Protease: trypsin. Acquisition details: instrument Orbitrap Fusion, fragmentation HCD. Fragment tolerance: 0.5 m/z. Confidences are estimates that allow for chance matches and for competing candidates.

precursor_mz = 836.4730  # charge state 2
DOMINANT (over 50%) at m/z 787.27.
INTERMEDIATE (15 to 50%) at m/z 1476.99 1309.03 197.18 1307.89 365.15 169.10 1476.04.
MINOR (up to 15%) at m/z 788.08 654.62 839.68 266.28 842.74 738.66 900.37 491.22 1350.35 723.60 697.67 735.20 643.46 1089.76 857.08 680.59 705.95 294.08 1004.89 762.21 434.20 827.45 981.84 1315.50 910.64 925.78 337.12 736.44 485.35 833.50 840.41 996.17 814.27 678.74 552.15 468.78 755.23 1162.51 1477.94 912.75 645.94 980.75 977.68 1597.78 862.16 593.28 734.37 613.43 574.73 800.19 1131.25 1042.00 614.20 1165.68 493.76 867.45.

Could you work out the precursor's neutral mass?
1670.931 Da, where the mass equals 2 times (m/z − 1.00728).

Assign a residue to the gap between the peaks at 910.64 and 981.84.
They sit 71.20 apart, and that matches alanine (A) (residue mass 71.04).

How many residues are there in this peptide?
Number of residues: 18.

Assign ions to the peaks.
y5+ 485.35, y6+ 613.43, y8+ 839.68, y9+ 910.64, y10+ 981.84, y14+ 1307.89, y14++ 654.62, y16+ 1476.04, y16++ 738.66, y17++ 787.27, b2+ 197.18, b4+ 365.15, b10+ 833.50, b11-H2O+ 912.75, a2+ 169.10, a3+ 266.28

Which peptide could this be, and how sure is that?
VPPAPAASAAPEKPLAGK
Estimated confidence: very high
Competing matches: none close

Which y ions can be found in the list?
y5, y6, y8, y9, y10, y14, y16 and y17.

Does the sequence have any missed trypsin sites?
None.

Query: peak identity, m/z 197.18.
m/z 197.18 is b2+: the first 2 residues (VP), charge 1+.

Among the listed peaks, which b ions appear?
b2, b4 and b10.